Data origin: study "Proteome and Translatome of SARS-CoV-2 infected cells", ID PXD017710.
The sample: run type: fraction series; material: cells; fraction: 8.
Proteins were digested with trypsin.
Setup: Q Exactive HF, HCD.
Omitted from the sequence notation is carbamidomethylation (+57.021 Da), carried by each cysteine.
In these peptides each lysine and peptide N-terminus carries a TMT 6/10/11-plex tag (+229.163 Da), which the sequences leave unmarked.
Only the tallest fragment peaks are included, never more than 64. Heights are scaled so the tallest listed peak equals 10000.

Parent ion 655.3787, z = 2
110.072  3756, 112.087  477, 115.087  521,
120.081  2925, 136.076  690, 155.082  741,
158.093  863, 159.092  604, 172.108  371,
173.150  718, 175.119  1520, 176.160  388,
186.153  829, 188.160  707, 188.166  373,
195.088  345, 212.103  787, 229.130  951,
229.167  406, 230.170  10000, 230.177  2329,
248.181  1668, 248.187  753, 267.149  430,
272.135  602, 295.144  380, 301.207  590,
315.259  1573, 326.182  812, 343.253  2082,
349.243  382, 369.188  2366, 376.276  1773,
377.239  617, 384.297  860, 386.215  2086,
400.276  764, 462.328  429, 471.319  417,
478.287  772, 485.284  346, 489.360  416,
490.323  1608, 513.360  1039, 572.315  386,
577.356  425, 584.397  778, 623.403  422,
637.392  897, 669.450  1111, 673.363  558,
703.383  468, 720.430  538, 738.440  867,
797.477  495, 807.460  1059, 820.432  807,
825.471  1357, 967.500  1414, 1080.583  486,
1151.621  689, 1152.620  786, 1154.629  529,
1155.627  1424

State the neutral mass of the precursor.
M = (m/z − 1.00728) × 2 = 1308.743 Da.

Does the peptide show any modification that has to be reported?
No, nothing to report.

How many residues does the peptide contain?
10 residues in total.

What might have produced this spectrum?
LFFTSVPGGR, confident

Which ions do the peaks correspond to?
| m/z | ion |
|---|---|
| 230.170 | whole tag |
| 120.081 | F immonium |
| 369.188 | y4-NH3 |
| 386.215 | y4 |
| 343.253 | b1 |
| 490.323 | b2 |
| 315.259 | a1 |
| 175.119 | y1 |
| 967.500 | y9 |
| 825.471 | b5 |
| 807.460 | b5-H2O |
| 637.392 | b3 |
| 738.440 | b4 |
| 158.093 | y1-NH3 |
| 820.432 | y8 |
| 212.103 | int(PGG) |
| 272.135 | y3-NH3 |
| 673.363 | y7 |
| 720.430 | b4-H2O |
| 797.477 | a5 |
| 112.087 | R-NH3 immonium |
| 462.328 | a2 |
| 572.315 | y6 |
| 485.284 | y5 |